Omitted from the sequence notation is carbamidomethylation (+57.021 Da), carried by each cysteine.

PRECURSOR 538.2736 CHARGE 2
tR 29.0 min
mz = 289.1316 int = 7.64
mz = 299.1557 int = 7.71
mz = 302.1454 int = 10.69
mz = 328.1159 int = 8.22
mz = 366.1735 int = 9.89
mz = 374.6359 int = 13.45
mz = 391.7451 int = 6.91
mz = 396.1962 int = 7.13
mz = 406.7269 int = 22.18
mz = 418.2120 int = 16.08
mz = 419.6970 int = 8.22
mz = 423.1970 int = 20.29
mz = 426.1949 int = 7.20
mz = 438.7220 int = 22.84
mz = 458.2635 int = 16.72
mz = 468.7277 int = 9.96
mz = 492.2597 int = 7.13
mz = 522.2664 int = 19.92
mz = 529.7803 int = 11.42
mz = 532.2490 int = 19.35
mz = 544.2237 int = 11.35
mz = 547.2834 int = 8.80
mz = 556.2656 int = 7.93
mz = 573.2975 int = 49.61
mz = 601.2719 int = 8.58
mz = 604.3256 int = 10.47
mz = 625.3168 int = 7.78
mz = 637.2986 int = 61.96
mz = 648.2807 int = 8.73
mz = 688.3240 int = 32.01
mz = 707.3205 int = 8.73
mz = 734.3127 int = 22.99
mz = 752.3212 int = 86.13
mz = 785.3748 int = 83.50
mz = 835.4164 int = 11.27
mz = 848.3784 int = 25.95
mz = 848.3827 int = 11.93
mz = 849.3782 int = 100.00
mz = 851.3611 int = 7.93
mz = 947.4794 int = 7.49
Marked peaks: 423.1970 is y3 +M(ox)TR, 522.2664 is y4 +V, 637.2986 is y5 +D, 752.3212 is y6 +D, 849.3782 is y7 +P, 573.2975 is y5-CH4SO, 688.3240 is y6-CH4SO, 734.3127 is y6-H2O, 785.3748 is y7-CH4SO
Top hit: LIPDDVM(ox)TR (firm, 99%)
Modifications: oxidation on M7 | Calculated monoisotopic mass: 1074.5379 Da | Share of listed intensity explained: 58% | Bonds covered: 5 of 8 | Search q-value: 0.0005 | Protein: GTP:AMP phosphotransferase AK3, mitochondrial (AK3, P08760) | Residues: 65-73 | Precursor neutral mass: 1074.533 Da | Order not shown by the fragments: M7-R9

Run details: Species sampled: Bos taurus. Digestion of the proteins employed trypsin. The measurements were made on timsTOF.